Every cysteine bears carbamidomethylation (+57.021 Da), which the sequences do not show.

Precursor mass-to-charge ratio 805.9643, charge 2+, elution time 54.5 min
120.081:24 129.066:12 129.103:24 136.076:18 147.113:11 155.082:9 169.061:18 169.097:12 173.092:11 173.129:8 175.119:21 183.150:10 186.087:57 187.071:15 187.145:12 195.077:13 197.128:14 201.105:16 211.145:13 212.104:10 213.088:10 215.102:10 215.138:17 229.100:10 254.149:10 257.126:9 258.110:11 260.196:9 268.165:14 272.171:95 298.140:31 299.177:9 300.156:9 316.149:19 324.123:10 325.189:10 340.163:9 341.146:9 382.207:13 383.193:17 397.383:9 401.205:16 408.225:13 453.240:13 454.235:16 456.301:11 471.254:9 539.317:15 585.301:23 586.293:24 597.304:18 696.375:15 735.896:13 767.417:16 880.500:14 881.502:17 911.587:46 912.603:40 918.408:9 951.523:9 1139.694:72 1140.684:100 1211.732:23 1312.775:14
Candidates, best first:
1. GQ[Deamidated]LTAPMPATVVAILK (45%)
2. GQLTAPMPATVVAILK at M+1 (5%)
Precursor neutral mass: 1609.914 Da
Fragment ions (first sequence):
120.081 24 ?
129.066 12 ?
129.103 24 y1-H2O
136.076 18 ?
147.113 11 y1
155.082 9 ?
169.061 18 b2-H2O
169.097 12 ?
173.092 11 ?
173.129 8 ?
175.119 21 ?
183.150 10 ?
186.087 57 ?
187.071 15 b2
187.145 12 ?
195.077 13 ?
197.128 14 ?
201.105 16 ?
211.145 13 ?
212.104 10 ?
213.088 10 ?
215.102 10 ?
215.138 17 ?
229.100 10 ?
254.149 10 ?
257.126 9 ?
258.110 11 ?
260.196 9 y2
268.165 14 ?
272.171 95 ?
298.140 31 ?
299.177 9 ?
300.156 9 b3
316.149 19 ?
324.123 10 ?
325.189 10 ?
340.163 9 ?
341.146 9 ?
382.207 13 ?
383.193 17 b4-H2O
397.383 9 ?
401.205 16 b4
408.225 13 ?
453.240 13 ?
454.235 16 b5-H2O
456.301 11 y9^2+
471.254 9 ?
539.317 15 ?
585.301 23 ?
586.293 24 ?
597.304 18 ?
696.375 15 ?
735.896 13 ?
767.417 16 ?
880.500 14 ?
881.502 17 ?
911.587 46 y9
912.603 40 ?
918.408 9 ?
951.523 9 ?
1139.694 72 y11
1140.684 100 ?
1211.732 23 ?
1312.775 14 ?

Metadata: The study covers Legionella pneumophila subsp. pneumophila and Legionella pneumophila subsp. pneumophila str. Philadelphia 1. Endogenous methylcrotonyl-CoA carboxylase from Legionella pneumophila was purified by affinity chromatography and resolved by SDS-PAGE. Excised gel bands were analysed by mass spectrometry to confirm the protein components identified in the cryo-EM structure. Conditions of this sample: strain: Philadelphia 1 (ATCC 33152); extract: StrepXT affinity purification, SDS-PAGE gel band. Cleaved with trypsin. Mass spectrometer: Orbitrap Exploris 240.